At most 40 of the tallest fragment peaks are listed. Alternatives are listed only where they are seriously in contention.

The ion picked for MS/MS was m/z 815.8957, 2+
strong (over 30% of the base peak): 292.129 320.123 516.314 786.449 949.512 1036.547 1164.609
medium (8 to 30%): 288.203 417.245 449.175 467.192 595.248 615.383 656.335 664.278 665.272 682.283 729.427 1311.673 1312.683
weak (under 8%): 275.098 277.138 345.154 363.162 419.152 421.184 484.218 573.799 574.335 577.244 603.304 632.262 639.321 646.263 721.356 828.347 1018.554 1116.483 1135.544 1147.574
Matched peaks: a(2) = 292.129; y(9) = 1036.547; y(7) = 786.449; b(2) = 320.123; y(10) = 1164.609; y(8) = 949.512; y(4) = 516.314; y(11) iso1 = 1312.683; y(11) = 1311.673; b(5) = 682.283; y(3) = 417.245; b(3) = 467.192; b(5)-H2O = 664.278; y(5) = 615.383; b(4) = 595.248; y(2) = 288.203; y(6) = 729.427; b(3)-H2O = 449.175; y(11)(2+) = 656.335; b(4)-H2O = 577.244; y(10)-NH3 = 1147.574; y(10)-H2O(2+) = 573.799; y(12)-NH3(2+) = 721.356
First choice: (+57.02)-DFFQSYGNVVELR
Confidence in the match: 0.75
Competing matches: something else (prob. 0.25)

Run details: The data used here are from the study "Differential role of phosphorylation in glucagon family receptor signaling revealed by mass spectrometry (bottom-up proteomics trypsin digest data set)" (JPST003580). The sample under study is from Homo sapiens. Recorded for this sample: strain: FreeStyle 293-F; material: cells; treatment: biotinylated GCGR antagonist; dose: 1 µM; time: 10 min. Peptides were produced with trypsin as the protease.